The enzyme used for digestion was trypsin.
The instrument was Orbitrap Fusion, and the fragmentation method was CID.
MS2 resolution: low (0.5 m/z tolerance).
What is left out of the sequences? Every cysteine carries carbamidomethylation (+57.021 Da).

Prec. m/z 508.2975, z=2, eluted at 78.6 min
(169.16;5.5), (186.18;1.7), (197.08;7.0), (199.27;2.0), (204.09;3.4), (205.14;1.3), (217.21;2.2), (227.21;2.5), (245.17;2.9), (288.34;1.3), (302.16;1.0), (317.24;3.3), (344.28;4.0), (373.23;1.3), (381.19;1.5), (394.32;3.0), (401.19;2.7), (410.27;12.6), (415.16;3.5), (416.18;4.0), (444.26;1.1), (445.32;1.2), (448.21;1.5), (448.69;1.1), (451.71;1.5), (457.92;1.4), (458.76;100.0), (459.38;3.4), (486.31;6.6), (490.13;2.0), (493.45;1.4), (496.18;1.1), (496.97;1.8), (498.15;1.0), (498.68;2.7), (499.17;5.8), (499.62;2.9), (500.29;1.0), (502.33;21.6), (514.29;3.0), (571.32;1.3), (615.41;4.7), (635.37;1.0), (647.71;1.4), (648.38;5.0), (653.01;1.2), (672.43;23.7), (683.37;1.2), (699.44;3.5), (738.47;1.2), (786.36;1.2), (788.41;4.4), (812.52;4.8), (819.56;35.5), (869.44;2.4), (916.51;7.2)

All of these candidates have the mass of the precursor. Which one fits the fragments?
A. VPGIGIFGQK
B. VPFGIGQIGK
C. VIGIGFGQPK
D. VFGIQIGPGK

B fits best.

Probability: 99%
What each peak is:
mz,ion
204.09,y(2)
317.24,y(3)
445.32,y(4)
502.33,y(5)
615.41,y(6)
672.43,y(7)
819.56,y(8)
410.27,y(8)(2+)
916.51,y(9)
458.76,y(9)(2+)
197.08,b(2)
344.28,b(3)
401.19,b(4)
514.29,b(5)
699.44,b(7)
812.52,b(8)
869.44,b(9)
169.16,a(2)
486.31,a(5)